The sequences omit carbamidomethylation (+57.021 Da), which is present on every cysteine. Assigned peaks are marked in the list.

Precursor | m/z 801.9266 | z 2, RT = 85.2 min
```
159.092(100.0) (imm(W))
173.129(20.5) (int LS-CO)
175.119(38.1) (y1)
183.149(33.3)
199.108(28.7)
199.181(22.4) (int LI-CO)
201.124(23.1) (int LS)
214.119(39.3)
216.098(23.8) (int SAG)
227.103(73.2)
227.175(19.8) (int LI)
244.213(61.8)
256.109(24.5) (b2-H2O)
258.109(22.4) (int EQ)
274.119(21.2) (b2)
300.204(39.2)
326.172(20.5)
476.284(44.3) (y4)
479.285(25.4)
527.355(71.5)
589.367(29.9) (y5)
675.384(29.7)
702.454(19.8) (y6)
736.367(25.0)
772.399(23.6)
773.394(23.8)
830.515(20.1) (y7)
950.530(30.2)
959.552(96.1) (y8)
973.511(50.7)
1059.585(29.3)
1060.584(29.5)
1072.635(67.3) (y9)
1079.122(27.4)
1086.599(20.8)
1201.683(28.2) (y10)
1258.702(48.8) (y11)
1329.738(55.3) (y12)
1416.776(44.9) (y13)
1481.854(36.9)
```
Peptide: WSAGEIEQLITLSR
Reliability: high
Modified residues: none
Formula: C71H115N19O23
Intensity explained: 52%
Backbone bonds with an ion: 11 of 13
Source protein: Pumilio family RNA-binding protein (EHI_104410, C4LZ52)
Residues the ladder does not order: T11-S13

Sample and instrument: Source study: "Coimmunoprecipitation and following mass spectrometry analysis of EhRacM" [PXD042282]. Organism(s): Entamoeba histolytica HM-1:IMSS. Conditions of this sample: strain: HM-1:IMSS; material: trophozoites; genotype: HA-EhRacM overexpression; treatment: DSP crosslinking; medium: BIS medium; extract: anti-HA co-immunoprecipitation eluate. Digestion of the proteins employed trypsin. The instrument in this experiment was Orbitrap Fusion Lumos.